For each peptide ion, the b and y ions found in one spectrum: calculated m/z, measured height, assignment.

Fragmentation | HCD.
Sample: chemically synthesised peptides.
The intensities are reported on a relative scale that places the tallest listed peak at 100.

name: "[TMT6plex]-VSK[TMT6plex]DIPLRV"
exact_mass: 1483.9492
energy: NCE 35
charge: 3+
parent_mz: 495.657
x: [118.09, 274.19, 329.24, 387.27, 444.78, 484.32, 501.32, 549.85, 578.87, 597.41, 606.39, 712.44, 888.56]
relInt: [2, 2, 6, 3, 100, 8, 52, 7, 17, 31, 22, 2, 1]
label: ["y1", "y2", "b1", "y3", "b4 2+", "y4", "b5 2+", "b6 2+", "y8 2+", "y5", "b7 2+", "y6", "b4"]

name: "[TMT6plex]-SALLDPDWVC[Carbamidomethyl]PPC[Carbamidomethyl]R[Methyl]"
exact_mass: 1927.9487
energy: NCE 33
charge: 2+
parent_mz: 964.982
x: [189.13, 317.20, 388.24, 501.32, 543.27, 614.41, 703.30, 729.43, 802.37, 941.51, 988.45, 1200.53, 1226.66, 1315.56, 1386.69, 1428.64, 1541.72, 1612.76]
relInt: [8, 9, 19, 23, 15, 18, 7, 100, 5, 21, 34, 81, 5, 12, 9, 5, 4, 3]
label: ["y1", "b1", "b2", "b3", "y4", "b4", "y5", "b5", "y6", "b7", "y7", "y9", "b9", "y10", "b10", "y11", "y12", "y13"]

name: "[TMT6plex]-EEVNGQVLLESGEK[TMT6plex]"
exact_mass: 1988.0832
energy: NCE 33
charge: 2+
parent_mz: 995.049
x: [359.21, 376.28, 488.26, 505.32, 562.34, 587.32, 649.37, 701.37, 758.39, 778.41, 886.45, 891.50, 985.52, 1004.58, 1098.60, 1103.65, 1211.68, 1231.71, 1288.73, 1340.73, 1402.77, 1427.76, 1484.78, 1501.84, 1613.82, 1630.88]
relInt: [52, 79, 100, 16, 41, 54, 87, 43, 22, 56, 74, 57, 63, 57, 41, 25, 22, 6, 17, 19, 17, 5, 2, 8, 7, 5]
label: ["b1", "y1", "b2", "y2", "y3", "b3", "y4", "b4", "b5", "y5", "b6", "y6", "b7", "y7", "b8", "y8", "b9", "y9", "y10", "b10", "y11", "b11", "b12", "y12", "b13", "y13"]

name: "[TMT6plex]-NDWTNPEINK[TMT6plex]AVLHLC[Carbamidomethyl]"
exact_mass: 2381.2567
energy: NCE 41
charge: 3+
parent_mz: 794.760
x: [179.05, 292.13, 344.21, 429.19, 459.24, 542.28, 645.32, 746.37, 835.95, 860.41, 871.47, 921.00, 977.54, 1086.51]
relInt: [43, 25, 20, 25, 100, 7, 33, 36, 36, 85, 51, 26, 11, 15]
label: ["y1", "y2", "b1", "y3", "b2", "y4", "b3", "b4", "b10 2+", "b5", "b11 2+", "b12 2+", "b13 2+", "b7"]

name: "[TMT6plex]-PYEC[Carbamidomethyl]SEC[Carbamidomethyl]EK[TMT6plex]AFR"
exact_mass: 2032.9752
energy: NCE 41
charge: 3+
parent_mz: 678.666
x: [175.12, 322.19, 327.22, 375.74, 393.22, 440.27, 490.29, 520.28, 584.80, 619.33, 628.32, 708.33, 750.48, 772.86, 779.36, 821.39, 854.39, 856.90, 866.39, 879.52, 930.44, 995.43, 1039.56, 1155.46, 1168.60, 1255.63, 1284.51, 1415.66, 1544.70, 1707.77]
relInt: [100, 13, 3, 21, 16, 7, 45, 20, 5, 60, 7, 20, 14, 15, 28, 20, 11, 11, 18, 6, 29, 24, 15, 7, 8, 19, 15, 19, 16, 15]
label: ["y1", "y2", "b1", "y4 2+", "y3", "y5 2+", "b2", "y6 2+", "y7 2+", "b3", "y8 2+", "y9 2+", "y4", "y10 2+", "b4", "b9 2+", "y11 2+", "b10 2+", "b5", "y5", "b11 2+", "b6", "y6", "b7", "y7", "y8", "b8", "y9", "y10", "y11"]

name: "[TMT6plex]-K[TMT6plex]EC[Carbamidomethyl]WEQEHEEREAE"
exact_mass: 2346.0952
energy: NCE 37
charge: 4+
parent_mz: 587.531
x: [148.06, 219.10, 294.22, 358.74, 438.75, 450.20, 504.24, 514.72, 529.27, 531.79, 572.28, 587.43, 596.32, 633.28, 643.27, 660.34, 667.33, 710.34, 724.87, 734.02, 736.31, 762.33, 793.40, 857.92, 876.50, 899.39, 922.44, 1028.43, 1156.49, 1191.62, 1285.53]
relInt: [21, 5, 5, 17, 46, 45, 17, 2, 20, 52, 12, 9, 100, 45, 2, 65, 3, 5, 56, 2, 1, 63, 2, 1, 1, 30, 1, 10, 4, 2, 1]
label: ["y1", "y2", "b1 2+", "b2 2+", "b3 2+", "y7 2+", "y4", "y8 2+", "b8 3+", "b4 2+", "b9 3+", "b1", "b5 2+", "y5", "y10 2+", "b6 2+", "b11 3+", "b12 3+", "b7 2+", "b13 3+", "y11 2+", "y6", "b8 2+", "b9 2+", "b3", "y7", "b10 2+", "y8", "y9", "b5", "y10"]

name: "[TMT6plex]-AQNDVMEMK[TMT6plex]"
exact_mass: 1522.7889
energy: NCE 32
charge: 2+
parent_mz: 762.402
x: [301.21, 376.28, 429.27, 507.32, 543.31, 636.36, 658.34, 757.40, 767.40, 866.47, 888.44, 981.49, 1017.49, 1095.54, 1148.53, 1223.60]
relInt: [41, 44, 31, 48, 18, 25, 100, 32, 40, 61, 22, 13, 46, 25, 23, 21]
label: ["b1", "y1", "b2", "y2", "b3", "y3", "b4", "b5", "y4", "y5", "b6", "y6", "b7", "y7", "b8", "y8"]

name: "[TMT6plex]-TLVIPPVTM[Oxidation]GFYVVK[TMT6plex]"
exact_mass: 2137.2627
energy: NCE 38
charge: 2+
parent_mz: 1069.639
x: [331.22, 376.28, 444.30, 475.34, 543.37, 574.41, 656.45, 737.48, 741.92, 753.51, 884.54, 941.57, 949.63, 1189.65, 1482.82]
relInt: [17, 18, 48, 12, 100, 8, 49, 6, 5, 1, 2, 4, 1, 1, 3]
label: ["b1", "y1", "b2", "y2", "b3", "y3", "b4", "y4", "y11 2+", "b5", "y5", "y6", "b7", "y8", "y11"]

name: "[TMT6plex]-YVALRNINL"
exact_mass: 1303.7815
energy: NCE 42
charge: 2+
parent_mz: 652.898
x: [132.10, 246.14, 393.23, 416.77, 473.79, 492.30, 530.33, 563.34, 587.35, 629.37, 676.42, 742.46, 813.49, 832.52, 912.56, 946.57]
relInt: [4, 12, 56, 33, 25, 50, 7, 100, 13, 8, 41, 5, 15, 3, 20, 3]
label: ["y1", "y2", "b1", "b5 2+", "b6 2+", "b2", "b7 2+", "b3", "b8 2+", "y5", "b4", "y6", "y7", "b5", "y8", "b6"]

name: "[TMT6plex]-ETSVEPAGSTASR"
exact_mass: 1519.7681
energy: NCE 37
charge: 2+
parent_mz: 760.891
x: [175.12, 262.15, 333.19, 359.21, 434.24, 460.26, 521.27, 547.29, 578.29, 646.36, 649.33, 746.38, 775.40, 872.46, 875.42, 943.49, 974.49, 1000.51, 1061.52, 1087.55, 1162.57, 1188.59, 1259.63]
relInt: [25, 4, 4, 45, 3, 19, 4, 29, 7, 32, 3, 100, 99, 4, 22, 11, 13, 8, 21, 6, 37, 4, 3]
label: ["y1", "y2", "y3", "b1", "y4", "b2", "y5", "b3", "y6", "b4", "y7", "y8", "b5", "b6", "y9", "b7", "y10", "b8", "y11", "b9", "y12", "b10", "b11"]